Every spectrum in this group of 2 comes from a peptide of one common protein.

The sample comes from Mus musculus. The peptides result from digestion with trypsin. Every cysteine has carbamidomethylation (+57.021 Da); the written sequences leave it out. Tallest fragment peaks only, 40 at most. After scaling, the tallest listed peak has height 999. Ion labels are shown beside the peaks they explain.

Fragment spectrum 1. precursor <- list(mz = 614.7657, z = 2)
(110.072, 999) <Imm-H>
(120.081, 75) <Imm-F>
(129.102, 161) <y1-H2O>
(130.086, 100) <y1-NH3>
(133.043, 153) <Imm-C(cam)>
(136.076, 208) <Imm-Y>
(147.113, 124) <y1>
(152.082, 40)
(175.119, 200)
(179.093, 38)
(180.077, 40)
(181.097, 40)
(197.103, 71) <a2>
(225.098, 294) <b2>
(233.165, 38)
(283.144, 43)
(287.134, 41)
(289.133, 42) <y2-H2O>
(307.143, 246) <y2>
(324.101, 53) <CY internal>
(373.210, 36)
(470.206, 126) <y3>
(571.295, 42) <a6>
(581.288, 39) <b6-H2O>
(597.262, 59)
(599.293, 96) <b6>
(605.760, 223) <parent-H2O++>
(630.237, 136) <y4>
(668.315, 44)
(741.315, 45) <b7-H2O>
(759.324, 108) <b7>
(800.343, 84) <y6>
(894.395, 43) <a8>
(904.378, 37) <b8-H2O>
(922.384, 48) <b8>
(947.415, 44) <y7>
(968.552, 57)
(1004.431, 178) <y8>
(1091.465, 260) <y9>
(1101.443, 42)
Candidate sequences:
1) HSGFGLCYCK - 99%

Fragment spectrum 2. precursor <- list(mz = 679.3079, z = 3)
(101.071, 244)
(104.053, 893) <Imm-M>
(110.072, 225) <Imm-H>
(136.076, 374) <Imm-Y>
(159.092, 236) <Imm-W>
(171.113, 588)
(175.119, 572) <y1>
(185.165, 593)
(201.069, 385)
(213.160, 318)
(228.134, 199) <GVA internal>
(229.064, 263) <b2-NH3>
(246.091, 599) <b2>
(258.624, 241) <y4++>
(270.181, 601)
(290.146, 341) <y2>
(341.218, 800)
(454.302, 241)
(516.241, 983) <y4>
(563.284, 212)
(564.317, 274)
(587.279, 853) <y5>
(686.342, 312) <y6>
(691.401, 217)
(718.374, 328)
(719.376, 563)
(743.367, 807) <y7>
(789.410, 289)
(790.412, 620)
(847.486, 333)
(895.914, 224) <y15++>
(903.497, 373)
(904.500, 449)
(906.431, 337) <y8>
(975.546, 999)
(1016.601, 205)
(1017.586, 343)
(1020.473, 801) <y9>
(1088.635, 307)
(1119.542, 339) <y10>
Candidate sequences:
1) MNSWFNHVNYGVAPEDR - 99%
Probable second peptide in the scan: VAVIGAGVSGLSSIK/2 at m/z 679.41, with 171.11 = b2 | 270.18 = b3 | 691.40 = y7 | 847.49 = y9 | 975.55 = y11 | 1088.64 = y12

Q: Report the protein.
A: Flavin-containing monooxygenase 1 (Fmo1, P50285).

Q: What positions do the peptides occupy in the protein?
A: MNSWFNHVNYGVAPEDR (260-276), HSGFGLCYCK (417-426).

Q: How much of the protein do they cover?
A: 5% of the protein: 27 of 532 residues.